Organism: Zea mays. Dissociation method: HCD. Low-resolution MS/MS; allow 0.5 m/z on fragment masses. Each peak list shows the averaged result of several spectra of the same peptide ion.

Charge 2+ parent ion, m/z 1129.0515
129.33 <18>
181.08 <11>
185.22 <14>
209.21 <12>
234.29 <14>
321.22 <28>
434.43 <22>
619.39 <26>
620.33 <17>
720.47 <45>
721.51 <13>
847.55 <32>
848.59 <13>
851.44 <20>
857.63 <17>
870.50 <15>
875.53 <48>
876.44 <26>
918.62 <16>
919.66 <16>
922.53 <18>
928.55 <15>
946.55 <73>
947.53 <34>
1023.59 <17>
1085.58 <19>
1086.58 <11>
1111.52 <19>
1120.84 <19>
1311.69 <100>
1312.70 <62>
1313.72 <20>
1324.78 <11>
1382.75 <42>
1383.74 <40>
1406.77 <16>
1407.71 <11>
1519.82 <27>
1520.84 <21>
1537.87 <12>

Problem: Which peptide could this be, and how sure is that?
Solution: VLGTFGYHAPEYAMTGQLSSK
Assignment confidence: very strong, 99%

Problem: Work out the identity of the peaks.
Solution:
234.29,y2
321.22,y3
434.43,y4
619.39,y6
720.47,y7
851.44,y8
922.53,y9
1085.58,y10
1311.69,y12
1382.75,y13
1519.82,y14
870.50,y16 2+
875.53,b8
946.55,b9
1406.77,b13
1537.87,b14
857.63,b8-H2O
928.55,b9-H2O
185.22,a2
847.55,a8
918.62,a9
721.51,y7 M+1
876.44,b8 M+1
947.53,b9 M+1
1086.58,y10 M+1
1312.70,y12 M+1
1383.74,y13 M+1
1407.71,b13 M+1
1520.84,y14 M+1

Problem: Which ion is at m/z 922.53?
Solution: The peak at m/z 922.53 belongs to y9, i.e. the last 9 residues (AMTGQLSSK), charge 1+.

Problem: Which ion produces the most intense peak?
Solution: The m/z 1311.69 peak is y12, meaning the last 12 residues (PEYAMTGQLSSK), charge 1+.